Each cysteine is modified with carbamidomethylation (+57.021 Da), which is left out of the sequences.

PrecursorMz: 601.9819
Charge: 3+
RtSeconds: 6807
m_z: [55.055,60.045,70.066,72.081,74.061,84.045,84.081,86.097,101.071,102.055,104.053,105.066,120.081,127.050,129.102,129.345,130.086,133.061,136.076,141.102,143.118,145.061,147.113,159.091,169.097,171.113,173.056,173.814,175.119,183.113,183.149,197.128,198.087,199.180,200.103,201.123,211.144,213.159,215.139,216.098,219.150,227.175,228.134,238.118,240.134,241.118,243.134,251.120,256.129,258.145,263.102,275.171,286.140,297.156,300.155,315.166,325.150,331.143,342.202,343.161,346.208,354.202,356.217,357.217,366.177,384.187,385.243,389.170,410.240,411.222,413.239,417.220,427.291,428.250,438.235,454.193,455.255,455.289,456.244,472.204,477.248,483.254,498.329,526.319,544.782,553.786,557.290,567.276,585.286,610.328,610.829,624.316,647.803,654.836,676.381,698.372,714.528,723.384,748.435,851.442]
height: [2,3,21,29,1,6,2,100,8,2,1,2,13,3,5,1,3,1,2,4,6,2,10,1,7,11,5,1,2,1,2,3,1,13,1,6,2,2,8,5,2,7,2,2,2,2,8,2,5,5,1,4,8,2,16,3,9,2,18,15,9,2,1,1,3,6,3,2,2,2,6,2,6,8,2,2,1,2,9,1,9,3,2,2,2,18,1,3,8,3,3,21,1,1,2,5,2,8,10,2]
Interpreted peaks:
147.11  y1
74.06  y1^2+
275.17  y2
346.21  y3
477.25  y4
624.32  y5
723.38  y6
851.44  y7
553.79  y10^2+
610.33  y11^2+
173.06  b2
286.14  b3
343.16  b4
456.24  b5
585.29  b6
698.37  b7
129.10  y1-18
130.09  y1-17
544.78  y10-18^2+
325.15  b4-18
438.24  b5-18
567.28  b6-18
145.06  a2
258.15  a3
315.17  a4
428.25  a5
557.29  a6
141.10  internal PA-28
143.12  internal LG-28
169.10  internal PA
171.11  internal LG
183.15  internal IP-28
198.09  internal SQ-18
200.10  internal AQ
211.14  internal IP
215.14  internal IE-28
216.10  internal SQ
228.13  internal QV
238.12  internal PAS-18
243.13  internal IE
256.13  internal PAS
300.16  internal GIE
331.14  internal MAQ
356.22  internal IEI
384.19  internal PASQ
411.22  internal EIPA
413.24  internal LGIE
483.25  internal PASQV
60.05  imm. S
70.07  imm. P
72.08  imm. V
84.05  imm. E-18
84.08  imm. K-17
86.10  imm. L/I
101.07  imm. Q
102.06  imm. E
104.05  imm. M
120.08  imm. F
610.83  y11^2+ isotope
Shortlist:
1. GDLGIEIPASQVFMAQK [confident, 99%]
Modifications: none; Monoisotopic mass: 1802.9237 Da; Residues whose order the peaks leave open: G1-D2, P8-S10

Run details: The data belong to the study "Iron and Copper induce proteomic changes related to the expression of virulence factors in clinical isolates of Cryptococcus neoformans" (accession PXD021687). organism=Cryptococcus neoformans VNI. Conditions of this sample: strain: clinical isolate 2807 (VNI); material: cytoplasmic protein extract of yeast cells; medium: minimal medium. Digestion: trypsin. The instrument in this experiment was Q Exactive HF.